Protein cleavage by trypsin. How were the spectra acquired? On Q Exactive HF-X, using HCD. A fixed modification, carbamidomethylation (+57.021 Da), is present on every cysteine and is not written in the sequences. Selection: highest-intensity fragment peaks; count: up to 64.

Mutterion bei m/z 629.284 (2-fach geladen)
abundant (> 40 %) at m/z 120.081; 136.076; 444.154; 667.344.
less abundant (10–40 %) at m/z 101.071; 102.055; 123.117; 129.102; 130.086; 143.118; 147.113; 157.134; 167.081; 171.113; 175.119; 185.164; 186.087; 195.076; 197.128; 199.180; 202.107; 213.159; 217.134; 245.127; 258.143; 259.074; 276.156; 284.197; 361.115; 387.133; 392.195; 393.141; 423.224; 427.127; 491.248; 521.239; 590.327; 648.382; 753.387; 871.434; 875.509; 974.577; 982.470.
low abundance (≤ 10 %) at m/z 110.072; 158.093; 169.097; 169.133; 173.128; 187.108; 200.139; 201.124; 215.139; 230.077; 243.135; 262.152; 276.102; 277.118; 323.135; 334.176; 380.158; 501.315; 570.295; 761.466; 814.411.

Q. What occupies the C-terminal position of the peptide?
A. Lysine (K).

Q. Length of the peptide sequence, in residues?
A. Residue count: 10.

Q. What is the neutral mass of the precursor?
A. 1256.553 Da, where the mass equals 2 times (m/z − 1.00728).

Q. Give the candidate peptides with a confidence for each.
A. [-17.0265]-QM[+15.9949]QGFPFFEK
Chance of being right: 99%

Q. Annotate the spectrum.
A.
- 147.11: y1 +K
- 276.16: y2 +E
- 423.22: y3 +F
- 570.30: y4 +F
- 667.34: y5 +P
- 334.18: y5(2+)
- 814.41: y6 +F
- 871.43: y7 +G
- 259.07: b2 +[-17.0265]-QM[+15.9949]
- 387.13: b3 +Q
- 444.15: b4 +G
- 129.10: y1-18
- 130.09: y1-17
- 258.14: y2-18
- 982.47: y8-17
- 491.25: y8-18(2+)
- 195.08: b2-64
- 323.14: b3-64
- 380.16: b4-64
- 427.13: b4-17
- 158.09: QG-28 internal
- 186.09: QG internal
- 217.13: FP-28 internal
- 245.13: FP internal
- 276.10: M[+15.9949]Q internal
- 277.12: FE internal
- 392.20: FPF internal
- 521.24: PFFE internal
- 101.07: imm(Q)
- 102.06: imm(E)
- 120.08: imm(F)
Probably mixed in: AVLVNIFGGIVR (2+), giving b2 171.11, y1 175.12, b3 284.20, y5 501.32, y6 648.38, y7 761.47, y8 875.51, y9 974.58